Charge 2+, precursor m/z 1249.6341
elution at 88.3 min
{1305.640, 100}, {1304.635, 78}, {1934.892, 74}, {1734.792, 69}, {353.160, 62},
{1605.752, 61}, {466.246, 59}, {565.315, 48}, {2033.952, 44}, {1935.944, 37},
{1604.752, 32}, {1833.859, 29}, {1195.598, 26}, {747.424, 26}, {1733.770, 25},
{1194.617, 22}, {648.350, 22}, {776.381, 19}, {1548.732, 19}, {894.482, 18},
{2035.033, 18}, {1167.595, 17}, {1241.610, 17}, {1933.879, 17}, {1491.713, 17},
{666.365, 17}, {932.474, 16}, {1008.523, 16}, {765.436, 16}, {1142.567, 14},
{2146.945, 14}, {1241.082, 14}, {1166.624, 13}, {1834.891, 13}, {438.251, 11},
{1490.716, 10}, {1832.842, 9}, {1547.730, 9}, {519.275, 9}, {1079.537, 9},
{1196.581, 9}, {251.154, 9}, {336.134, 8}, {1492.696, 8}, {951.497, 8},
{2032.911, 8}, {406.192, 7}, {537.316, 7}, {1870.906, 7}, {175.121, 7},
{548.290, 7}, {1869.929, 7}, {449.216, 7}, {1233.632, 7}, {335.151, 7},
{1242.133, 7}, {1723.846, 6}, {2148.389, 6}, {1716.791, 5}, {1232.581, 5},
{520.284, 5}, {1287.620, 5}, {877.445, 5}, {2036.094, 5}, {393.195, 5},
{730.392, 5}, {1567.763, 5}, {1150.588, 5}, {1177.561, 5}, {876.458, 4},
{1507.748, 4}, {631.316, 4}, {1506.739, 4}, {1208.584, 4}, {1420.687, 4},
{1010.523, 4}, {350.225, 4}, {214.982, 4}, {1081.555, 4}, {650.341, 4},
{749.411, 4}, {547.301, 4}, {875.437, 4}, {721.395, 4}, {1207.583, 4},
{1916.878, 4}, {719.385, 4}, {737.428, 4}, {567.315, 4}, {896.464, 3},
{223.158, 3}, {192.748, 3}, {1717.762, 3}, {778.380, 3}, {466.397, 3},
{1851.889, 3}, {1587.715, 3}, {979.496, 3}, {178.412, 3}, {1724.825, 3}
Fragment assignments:
y1+ +R	175.121
y3+ +C(cam)A	406.192
y4+ +I	519.275
y7+ +GAE	776.381
y8+ +V	875.437
y9+ +G	932.474
y10+ +F	1079.537
y11+ +Q	1207.583
y12+ +P	1304.635
y13+ +W	1490.716
y14+ +G	1547.730
y15+ +G	1604.752
b3+ +TNH	353.160
b4+ +L	466.246
b5+ +V	565.315
b6+ +T	666.365
b7+ +V	765.436
b8+ +E	894.482
b9+ +G	951.497
b10+ +G	1008.523
b11+ +W	1194.617
y12-NH3+	1287.620
y16-NH3+	1716.791
y18-NH3+	1916.878
b3-H2O+	335.151
b3-NH3+	336.134
b4-NH3+	449.216
b5-H2O+	547.301
b5-NH3+	548.290
b6-H2O+	648.350
b7-H2O+	747.424
b8-H2O+	876.458
b8-NH3+	877.445
b11-NH3+	1177.561
a4+	438.251
a5+	537.316
internal HL-CO	223.158
internal HL	251.154
internal HLV	350.225
y11+ M+1	1208.584
y12+ M+1	1305.640
y13+ M+1	1491.713
y15+ M+1	1605.752
Leading candidate: TNHLVTVEGGWPQFGVGAEIC(cam)AR (very strong)
Modifications: carbamidomethylation on C21 | Molecular formula: C110H168N32O33S | Monoisotopic mass: 2497.2172 Da | Intensity explained: 55% | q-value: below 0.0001 | Protein match: Pyruvate dehydrogenase E1 component subunit beta, mitochondrial (PDHB, P11177) | Location: 286-308 | Measured neutral mass: 2497.254 Da

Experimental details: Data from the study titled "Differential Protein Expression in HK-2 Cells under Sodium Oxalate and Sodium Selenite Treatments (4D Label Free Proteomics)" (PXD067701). Organism: Homo sapiens. Conditions of this sample: strain: HK-2; material: cells. Digestion was done with trypsin. Instrument: Q Exactive, HCD.